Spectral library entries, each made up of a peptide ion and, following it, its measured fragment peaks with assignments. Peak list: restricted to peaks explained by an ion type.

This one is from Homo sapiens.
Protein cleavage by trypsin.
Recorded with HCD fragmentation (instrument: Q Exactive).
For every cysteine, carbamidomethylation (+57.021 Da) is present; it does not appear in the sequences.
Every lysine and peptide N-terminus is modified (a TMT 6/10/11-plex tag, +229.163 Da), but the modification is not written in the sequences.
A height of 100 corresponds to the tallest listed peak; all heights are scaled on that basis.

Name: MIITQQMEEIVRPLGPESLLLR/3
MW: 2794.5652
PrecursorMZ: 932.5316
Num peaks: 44
158.092 12 y1-NH3
175.119 68 y1
183.149 9 internal PL-CO
211.144 7 internal PL
212.103 7 internal TQ-H2O
230.114 10 internal TQ
230.170 100 intact tag
271.176 10 y2-NH3
288.203 8 y2
333.216 30 a1
358.173 8 internal TQQ
361.211 84 b1
390.133 7 internal MEE
446.300 29 a2
474.294 73 b2
559.384 8 a3
587.379 58 b3
601.403 27 y5
688.429 26 b4
731.960 17 y13^2+
796.482 15 y14^2+
798.474 9 b5-H2O
816.483 25 b5
827.501 8 y7
851.465 7 b12^2+
884.522 17 y8
926.526 11 y16^2+
944.546 24 b6
1054.579 9 y18^2+
1075.582 11 b7
1094.657 69 y10
1105.103 28 y19^2+
1132.607 9 b18-H2O^2+
1141.609 9 b18^2+
1161.647 19 y20^2+
1198.148 8 b19^2+
1198.651 15 b19^2+ isotope
1204.627 8 b8
1218.182 19 y21^2+
1218.691 35 y21^2+ isotope
1233.729 15 y11-NH3
1311.222 12 b21^2+
1332.800 12 y12-NH3
1333.673 16 b9
ID confidence: 99%

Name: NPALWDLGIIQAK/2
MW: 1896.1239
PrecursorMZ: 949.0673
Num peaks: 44
141.102 4 internal PA-CO
159.092 7 imm W
169.097 12 internal PA
230.170 100 intact tag
242.150 4 internal IQ
282.181 10 internal PAL
286.140 3 internal DLG
302.114 4 internal WD
316.219 33 a1
344.213 96 b1
376.276 43 y1
399.224 4 internal DLGI
415.198 5 internal LWD
441.266 18 b2
447.313 38 y2
468.260 5 internal PALW
472.220 3 internal WDLG
484.308 18 a3
495.276 5 b3-NH3
512.303 60 b3
557.359 3 y3-H2O
558.344 9 y3-NH3
575.372 42 y3
583.287 13 internal PALWD
597.392 15 a4
625.388 52 b4
688.456 33 y4
783.474 5 a5
801.543 8 y5
811.469 12 b5
858.562 26 y6
926.495 46 b6
940.564 6 precursor-NH3^2+
971.645 27 y7
1039.579 10 b7
1069.646 3 y8-NH3
1086.673 22 y8
1096.599 26 b8
1181.694 4 a9
1209.687 15 b9
1272.750 17 y9
1322.764 5 b10
1385.839 9 y10
1553.927 20 y12
ID confidence: 99%

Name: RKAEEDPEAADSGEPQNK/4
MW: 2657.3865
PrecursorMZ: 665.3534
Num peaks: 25
187.071 5 internal AD
198.124 4 internal PQ-CO
226.118 9 internal PQ
230.170 24 intact tag
349.705 13 y4-NH3^2+
358.219 39 y4^2+
376.276 25 y1
396.563 19 b6^3+
471.930 5 b8^3+
490.319 46 y2
495.606 4 b9^3+
557.630 14 b11^3+
585.332 4 b6-H2O^2+
585.830 13 b6-NH3^2+
594.343 100 b6^2+
601.351 19 y3-NH3
618.374 18 y3
707.391 17 b8^2+
715.430 30 y4
742.910 13 b9^2+
827.429 3 b11-NH3^2+
835.940 14 b11^2+
907.970 5 b13^2+
972.487 17 b14^2+
1187.675 14 b6
ID confidence: 99%

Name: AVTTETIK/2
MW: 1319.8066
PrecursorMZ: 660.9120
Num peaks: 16
230.170 100 intact tag
273.212 14 a1
301.207 31 b1
372.281 5 a2
376.275 45 y1
400.276 18 b2
489.360 7 y2
501.325 8 b3
590.407 12 y3
602.372 6 b4
719.444 11 y4
731.415 15 b5
820.497 6 y5
832.460 13 b6
921.547 16 y6
1020.608 10 y7
ID confidence: 99%

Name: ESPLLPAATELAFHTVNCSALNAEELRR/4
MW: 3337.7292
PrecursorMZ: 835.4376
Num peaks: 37
120.081 10 imm F
141.102 9 internal PA-CO
169.097 21 internal PA
175.119 23 y1
230.170 29 intact tag
231.097 5 internal TE
239.114 6 internal HT
240.134 16 internal PAA
285.134 8 internal FH
331.219 5 y2
341.182 6 internal PAAT
359.213 10 b1
444.304 4 y3
446.245 33 b2
543.298 5 b3
628.387 21 a4
656.382 83 b4
716.851 5 y12^2+
741.471 19 a5
766.386 8 y13^2+
769.466 100 b5
816.909 20 y14^2+
870.446 6 y7-NH3
876.433 5 y15-H2O^2+
876.929 7 y15-NH3^2+
885.439 23 y15^2+
937.556 7 b7
958.972 17 y16^2+
994.492 18 y17^2+
1051.034 13 y18^2+
1115.554 8 y19^2+
1166.075 9 y20^2+
1201.588 7 y21^2+
1237.115 5 y22^2+
1238.688 5 b10
1285.642 16 y23^2+
1415.672 6 y12-NH3
ID confidence: 99%